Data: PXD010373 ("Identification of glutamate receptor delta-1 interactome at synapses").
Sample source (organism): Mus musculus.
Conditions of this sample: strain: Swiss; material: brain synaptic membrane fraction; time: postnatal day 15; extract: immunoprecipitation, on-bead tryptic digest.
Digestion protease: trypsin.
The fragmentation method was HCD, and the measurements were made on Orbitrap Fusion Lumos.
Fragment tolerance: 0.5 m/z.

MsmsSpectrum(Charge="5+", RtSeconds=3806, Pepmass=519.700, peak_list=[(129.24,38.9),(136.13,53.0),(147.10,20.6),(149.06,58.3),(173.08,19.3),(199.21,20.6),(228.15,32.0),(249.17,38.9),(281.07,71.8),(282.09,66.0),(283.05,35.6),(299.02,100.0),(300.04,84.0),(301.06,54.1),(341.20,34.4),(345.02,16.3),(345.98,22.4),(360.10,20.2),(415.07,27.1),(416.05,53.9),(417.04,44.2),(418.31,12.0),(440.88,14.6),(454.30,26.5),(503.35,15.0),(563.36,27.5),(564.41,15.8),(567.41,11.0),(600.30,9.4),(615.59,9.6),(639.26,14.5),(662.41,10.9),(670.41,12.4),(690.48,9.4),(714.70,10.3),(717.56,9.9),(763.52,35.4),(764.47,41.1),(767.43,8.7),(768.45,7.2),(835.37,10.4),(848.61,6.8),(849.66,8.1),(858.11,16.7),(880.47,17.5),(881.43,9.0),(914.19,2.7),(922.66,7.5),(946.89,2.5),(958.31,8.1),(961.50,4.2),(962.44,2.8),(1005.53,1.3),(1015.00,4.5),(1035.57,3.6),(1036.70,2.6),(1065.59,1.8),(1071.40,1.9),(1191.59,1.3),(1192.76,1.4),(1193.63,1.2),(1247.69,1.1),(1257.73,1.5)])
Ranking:
* LNIIIIAEGAIDRHGKPISSSYVK (fairly confident, 90%)
Elemental formula: C117H196N32O34
Theoretical neutral mass: 2593.4592 Da
Intensity explained: 24%
Cleavages seen: 10 of 23
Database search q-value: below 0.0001
From protein: ATP-dependent 6-phosphofructokinase, liver type (Pfkl, P12382)
Residues whose order the peaks leave open: L1-N2, E8-H14, G15-K16, P17-I18, S19-V23
Peak annotations: 136.13: imm. Y | 147.10: y(1) | 228.15: b(2) | 341.20: b(3) | 440.88: y(8) 2+ or b(8) 2+ | 454.30: b(4) | 567.41: b(5) | 615.59: y(17) 3+ | 639.26: y(18) 3+ | 662.41: b(6)-H2O | 670.41: y(6) | 714.70: y(20) 3+ | 858.11: y(16) 2+ or b(16) 2+ | 880.47: y(8) | 881.43: y(8) M+1 | 914.19: y(17)-NH3 2+ | 922.66: y(17) 2+ | 958.31: y(18) 2+ | 1015.00: y(19) 2+ | 1065.59: y(10)